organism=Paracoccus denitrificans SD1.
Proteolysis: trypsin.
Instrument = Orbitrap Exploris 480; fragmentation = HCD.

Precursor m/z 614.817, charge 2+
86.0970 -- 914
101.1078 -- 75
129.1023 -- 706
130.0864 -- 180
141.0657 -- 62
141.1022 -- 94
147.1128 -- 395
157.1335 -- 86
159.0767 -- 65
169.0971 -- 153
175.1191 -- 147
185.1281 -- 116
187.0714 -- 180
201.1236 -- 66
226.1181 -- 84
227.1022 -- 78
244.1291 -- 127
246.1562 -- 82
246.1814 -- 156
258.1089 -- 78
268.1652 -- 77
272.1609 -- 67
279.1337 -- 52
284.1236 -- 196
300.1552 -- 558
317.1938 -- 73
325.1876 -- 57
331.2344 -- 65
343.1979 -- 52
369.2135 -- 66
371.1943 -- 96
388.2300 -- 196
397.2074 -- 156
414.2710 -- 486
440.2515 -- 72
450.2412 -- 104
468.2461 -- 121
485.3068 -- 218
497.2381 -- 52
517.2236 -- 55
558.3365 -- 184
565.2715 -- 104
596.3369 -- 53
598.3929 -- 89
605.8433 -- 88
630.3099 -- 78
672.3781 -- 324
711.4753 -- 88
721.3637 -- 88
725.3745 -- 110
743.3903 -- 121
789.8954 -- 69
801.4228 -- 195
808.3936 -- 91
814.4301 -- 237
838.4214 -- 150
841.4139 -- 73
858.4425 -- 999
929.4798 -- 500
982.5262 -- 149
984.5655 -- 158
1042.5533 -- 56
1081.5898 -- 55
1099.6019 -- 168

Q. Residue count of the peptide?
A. Its length is 13 residues.

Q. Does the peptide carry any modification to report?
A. Modifications to report: none.

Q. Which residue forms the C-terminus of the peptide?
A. R, that is, arginine.

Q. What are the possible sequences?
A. ADLAGENGLAAAR 0.99

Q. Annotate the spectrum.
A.
  86.0970 imm. L/I
  157.1335 int(LA-CO)
  159.0767 a2+
  175.1191 y1+
  185.1281 int(LA)
  187.0714 b2+
  246.1562 y2+
  258.1089 int(AGE)
  272.1609 a3+
  300.1552 b3+
  317.1938 y3+
  343.1979 a4+
  371.1943 b4+
  388.2300 y4+
  558.3365 y6+
  672.3781 y7+
  801.4228 y8+
  858.4425 y9+
  929.4798 y10+
Likely interfering peptide: KDSGELIAPAVK (2+), giving y1+ 147.1128, b2+ 244.1291, y2+ 246.1814, y4+ 414.2710, y5+ 485.3068, b5+ 517.2236, y6+ 598.3929, b6+ 630.3099, y7+ 711.4753, b7+ 743.3903, b8+ 814.4301, b10+ 982.5262, b11+ 1081.5898, y11+ 1099.6019